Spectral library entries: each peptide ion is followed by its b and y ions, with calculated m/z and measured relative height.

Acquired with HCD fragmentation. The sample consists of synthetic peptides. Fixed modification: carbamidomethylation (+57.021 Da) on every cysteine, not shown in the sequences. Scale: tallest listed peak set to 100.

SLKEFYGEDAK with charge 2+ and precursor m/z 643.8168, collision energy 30
(147.11 42.0) "y1"
(201.12 12.0) "b2"
(218.15 100.0) "y2"
(329.22 11.0) "b3"
(333.18 25.0) "y3"
(458.26 9.0) "b4"
(462.22 9.0) "y4"
(519.24 46.0) "y5"
(605.33 19.0) "b5"
(682.30 45.0) "y6"
(768.39 16.0) "b6"
(825.41 5.0) "b7"
(829.37 73.0) "y7"
(954.46 13.0) "b8"
(958.42 54.0) "y8"
(1069.48 69.0) "b9"
(1140.52 27.0) "b10"

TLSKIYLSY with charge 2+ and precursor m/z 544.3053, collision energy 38
(182.08 100.0) "y1"
(215.14 25.0) "b2"
(269.11 54.0) "y2"
(302.17 3.0) "b3"
(382.20 2.0) "y3"
(430.27 3.0) "b4"
(543.35 12.0) "b5"
(545.26 2.0) "y4"
(706.41 14.0) "b6"
(786.44 2.0) "y6"
(819.50 3.0) "b7"
(873.47 10.0) "y7"

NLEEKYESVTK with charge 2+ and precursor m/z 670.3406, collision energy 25
(147.11 33.0) "y1"
(228.13 100.0) "b2"
(248.16 69.0) "y2"
(347.23 8.0) "y3"
(357.18 41.0) "b3"
(427.73 2.0) "y7++"
(434.26 33.0) "y4"
(486.22 22.0) "b4"
(492.26 7.0) "y8++"
(497.23 2.0) "b8++"
(546.76 1.0) "b9++"
(556.78 61.0) "y9++"
(563.30 17.0) "y5"
(597.29 11.0) "b10++"
(613.32 52.0) "y10++"
(614.31 5.0) "b5"
(726.37 40.0) "y6"
(777.38 5.0) "b6"
(854.46 23.0) "y7"
(906.42 10.0) "b7"
(983.50 37.0) "y8"
(993.45 4.0) "b8"
(1092.52 11.0) "b9"
(1112.55 54.0) "y9"
(1193.57 8.0) "b10"

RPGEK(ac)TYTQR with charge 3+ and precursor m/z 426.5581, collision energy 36
(175.12 48.0) "y1"
(254.16 31.0) "b2"
(303.18 25.0) "y2"
(305.67 3.0) "b5++"
(311.18 15.0) "b3"
(356.19 7.0) "b6++"
(404.23 100.0) "y3"
(440.23 67.0) "b4"
(567.29 82.0) "y4"
(610.33 28.0) "b5"
(668.34 50.0) "y5"
(711.38 13.0) "b6"
(838.44 2.0) "y6"

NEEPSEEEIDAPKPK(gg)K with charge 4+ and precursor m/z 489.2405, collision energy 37
(147.11 17.0) "y1"
(244.09 39.0) "b2"
(356.23 17.0) "y5++"
(373.14 33.0) "b3"
(389.25 9.0) "y2"
(391.75 21.0) "y6++"
(449.26 24.0) "y7++"
(470.19 5.0) "b4"
(486.30 100.0) "y3"
(505.80 16.0) "y8++"
(557.22 4.0) "b5"
(570.32 11.0) "y9++"
(614.40 9.0) "y4"
(634.85 5.0) "y10++"
(686.26 3.0) "b6"
(711.45 42.0) "y5"
(782.49 12.0) "y6"
(897.52 16.0) "y7"
(1010.60 4.0) "y8"

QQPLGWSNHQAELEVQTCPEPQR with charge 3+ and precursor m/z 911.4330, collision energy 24
(175.12 4.3) "y1"
(257.12 50.0) "b2"
(313.67 1.4) "y5++"
(393.68 5.7) "y6++"
(400.23 25.7) "y3"
(444.21 1.4) "y7++"
(508.23 4.3) "y8++"
(529.27 2.9) "y4"
(557.77 4.3) "y9++"
(624.30 1.4) "b11++"
(626.33 55.7) "y5"
(688.82 4.3) "b12++"
(745.36 2.9) "b13++"
(786.36 30.0) "y6"
(809.88 15.7) "b14++"
(859.42 7.1) "b15++"
(887.40 45.7) "y7"
(911.44 48.6) "b8"
(923.45 5.7) "b16++"
(968.45 1.4) "y16++"
(973.97 4.3) "b17++"
(1011.97 10.0) "y17++"
(1015.46 38.6) "y8"
(1053.99 2.9) "b18++"
(1105.01 5.7) "y18++"
(1114.53 21.4) "y9"
(1133.52 12.9) "y19++"
(1190.06 2.9) "y20++"
(1238.59 100.0) "y21++"
(1243.57 12.9) "y10"
(1356.66 5.7) "y11"
(1485.70 2.9) "y12"
(1556.74 4.3) "y13"